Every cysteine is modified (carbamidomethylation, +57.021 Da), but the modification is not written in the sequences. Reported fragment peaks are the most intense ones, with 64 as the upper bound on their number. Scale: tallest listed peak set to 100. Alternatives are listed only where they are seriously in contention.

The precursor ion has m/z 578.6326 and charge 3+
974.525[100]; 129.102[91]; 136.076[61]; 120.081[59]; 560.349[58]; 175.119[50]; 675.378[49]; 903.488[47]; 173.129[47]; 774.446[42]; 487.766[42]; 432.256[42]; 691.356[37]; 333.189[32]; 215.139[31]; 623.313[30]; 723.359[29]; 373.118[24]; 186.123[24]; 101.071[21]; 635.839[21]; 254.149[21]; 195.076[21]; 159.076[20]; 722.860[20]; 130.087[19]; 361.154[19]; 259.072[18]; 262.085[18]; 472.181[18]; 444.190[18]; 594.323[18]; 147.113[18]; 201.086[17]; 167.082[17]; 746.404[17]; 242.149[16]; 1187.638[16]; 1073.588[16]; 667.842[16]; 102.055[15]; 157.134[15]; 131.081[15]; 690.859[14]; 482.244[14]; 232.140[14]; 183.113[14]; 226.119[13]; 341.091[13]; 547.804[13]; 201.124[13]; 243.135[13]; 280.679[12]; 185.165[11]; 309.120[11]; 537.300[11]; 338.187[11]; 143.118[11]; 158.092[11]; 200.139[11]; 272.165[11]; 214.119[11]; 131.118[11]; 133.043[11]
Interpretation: ASIQM(ox)NVAEVDKVTGR, 99%
PTMs: oxidation on M5; Molecular formula: C71H124N22O26S; Calculated mass: 1732.8778 Da; Intensity explained: 58%; Bond coverage: 13 of 15; Protein match: Small ribosomal subunit protein eS21 (RPS21, P63220); Taxon: Homo sapiens; Measured neutral mass: 1732.876 Da; Stretches of unproven order: A1-S2, I3-Q4
Identified fragments: 974.53 (y9), 560.35 (y5), 175.12 (y1), 675.38 (y6), 903.49 (y8), 173.13 (internal SI-CO), 774.45 (y7), 487.77 (y9^2+), 432.26 (y4), 333.19 (y3), 723.36 (y13-NH3^2+), 186.12 (internal NV-CO), 101.07 (Imm-Q), 635.84 (y12-CH4SO^2+), 254.15 (b3-H2O), 159.08 (b2), 722.86 (y13-H2O^2+), 361.15 (internal M(ox)NV), 262.09 (internal M(ox)N), 594.32 (y11^2+), 201.09 (internal AE), 242.15 (internal IQ), 1187.64 (y11), 1073.59 (y10), 667.84 (y12^2+), 102.06 (Imm-E), 131.08 (a2), 232.14 (y2), 183.11 (internal SI-H2O), 201.12 (internal SI), 280.68 (y5^2+), 537.30 (y10^2+), 158.09 (y1-NH3), 214.12 (internal NV)

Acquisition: Taxon: Homo sapiens. Sample conditions: strain: primary human umbilical vein endothelial cells (HUVEC); material: cells; extract: nuclear protein fraction; treatment: untreated control; method: Q Exactive, data-dependent label-free. Note that fragmentation was by HCD.